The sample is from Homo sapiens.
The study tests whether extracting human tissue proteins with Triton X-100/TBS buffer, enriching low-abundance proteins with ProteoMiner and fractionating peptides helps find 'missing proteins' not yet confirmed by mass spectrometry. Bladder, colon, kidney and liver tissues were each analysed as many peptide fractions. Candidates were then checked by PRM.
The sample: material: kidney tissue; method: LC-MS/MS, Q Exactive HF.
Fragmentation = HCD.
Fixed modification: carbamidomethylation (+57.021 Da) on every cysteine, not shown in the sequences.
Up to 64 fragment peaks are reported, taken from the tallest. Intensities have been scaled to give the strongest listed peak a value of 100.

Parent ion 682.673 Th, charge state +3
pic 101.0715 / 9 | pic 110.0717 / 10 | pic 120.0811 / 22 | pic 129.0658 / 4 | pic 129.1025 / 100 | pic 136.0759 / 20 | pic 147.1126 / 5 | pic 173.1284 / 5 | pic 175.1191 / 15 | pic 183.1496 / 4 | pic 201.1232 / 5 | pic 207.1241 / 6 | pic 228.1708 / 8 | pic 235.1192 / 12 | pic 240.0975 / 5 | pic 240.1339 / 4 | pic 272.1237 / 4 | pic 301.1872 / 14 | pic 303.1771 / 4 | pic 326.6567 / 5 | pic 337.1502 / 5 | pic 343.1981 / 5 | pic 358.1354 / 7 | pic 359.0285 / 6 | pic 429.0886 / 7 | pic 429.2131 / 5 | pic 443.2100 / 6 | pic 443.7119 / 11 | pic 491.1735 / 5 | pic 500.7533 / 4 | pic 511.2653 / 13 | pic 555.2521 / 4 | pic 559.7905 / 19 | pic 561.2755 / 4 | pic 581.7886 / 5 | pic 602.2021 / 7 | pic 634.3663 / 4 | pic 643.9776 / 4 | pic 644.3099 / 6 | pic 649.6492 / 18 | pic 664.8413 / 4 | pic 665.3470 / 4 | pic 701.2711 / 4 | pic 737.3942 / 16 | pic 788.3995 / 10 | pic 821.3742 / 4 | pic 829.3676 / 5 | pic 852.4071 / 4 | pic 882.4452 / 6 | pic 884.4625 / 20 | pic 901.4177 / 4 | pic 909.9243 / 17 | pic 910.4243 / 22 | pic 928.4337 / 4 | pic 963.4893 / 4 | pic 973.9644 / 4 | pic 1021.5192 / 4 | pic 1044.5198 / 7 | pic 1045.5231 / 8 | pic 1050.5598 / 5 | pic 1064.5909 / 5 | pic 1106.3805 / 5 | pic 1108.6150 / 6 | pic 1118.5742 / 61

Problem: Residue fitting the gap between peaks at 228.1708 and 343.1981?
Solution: The residue matching the gap of 115.0273 is aspartate (D), residue mass 115.0269.

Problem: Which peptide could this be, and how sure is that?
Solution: VKDENDQVPHFSQAIYR - very strong

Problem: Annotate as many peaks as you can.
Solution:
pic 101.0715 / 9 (imm Q) | pic 110.0717 / 10 (imm H) | pic 120.0811 / 22 (imm F) | pic 129.0658 / 4 (?) | pic 129.1025 / 100 (?) | pic 136.0759 / 20 (imm Y) | pic 147.1126 / 5 (?) | pic 173.1284 / 5 (?) | pic 175.1191 / 15 (y1) | pic 183.1496 / 4 (?) | pic 201.1232 / 5 (?) | pic 207.1241 / 6 (internal-PH-CO) | pic 228.1708 / 8 (b2) | pic 235.1192 / 12 (internal-PH) | pic 240.0975 / 5 (?) | pic 240.1339 / 4 (?) | pic 272.1237 / 4 (?) | pic 301.1872 / 14 (?) | pic 303.1771 / 4 (?) | pic 326.6567 / 5 (?) | pic 337.1502 / 5 (?) | pic 343.1981 / 5 (b3) | pic 358.1354 / 7 (internal-NDQ) | pic 359.0285 / 6 (?) | pic 429.0886 / 7 (?) | pic 429.2131 / 5 (?) | pic 443.2100 / 6 (?) | pic 443.7119 / 11 (?) | pic 491.1735 / 5 (?) | pic 500.7533 / 4 (?) | pic 511.2653 / 13 (y8 2+) | pic 555.2521 / 4 (?) | pic 559.7905 / 19 (y9 2+) | pic 561.2755 / 4 (?) | pic 581.7886 / 5 (?) | pic 602.2021 / 7 (?) | pic 634.3663 / 4 (?) | pic 643.9776 / 4 (?) | pic 644.3099 / 6 (?) | pic 649.6492 / 18 (y16 3+) | pic 664.8413 / 4 (y11-NH3 2+) | pic 665.3470 / 4 (y11-NH3 2+ iso1) | pic 701.2711 / 4 (?) | pic 737.3942 / 16 (y6) | pic 788.3995 / 10 (?) | pic 821.3742 / 4 (?) | pic 829.3676 / 5 (b7) | pic 852.4071 / 4 (y14 2+) | pic 882.4452 / 6 (?) | pic 884.4625 / 20 (y7) | pic 901.4177 / 4 (y15-NH3 2+) | pic 909.9243 / 17 (y15 2+) | pic 910.4243 / 22 (b8-H2O) | pic 928.4337 / 4 (b8) | pic 963.4893 / 4 (?) | pic 973.9644 / 4 (y16 2+) | pic 1021.5192 / 4 (y8) | pic 1044.5198 / 7 (?) | pic 1045.5231 / 8 (?) | pic 1050.5598 / 5 (?) | pic 1064.5909 / 5 (?) | pic 1106.3805 / 5 (?) | pic 1108.6150 / 6 (?) | pic 1118.5742 / 61 (y9)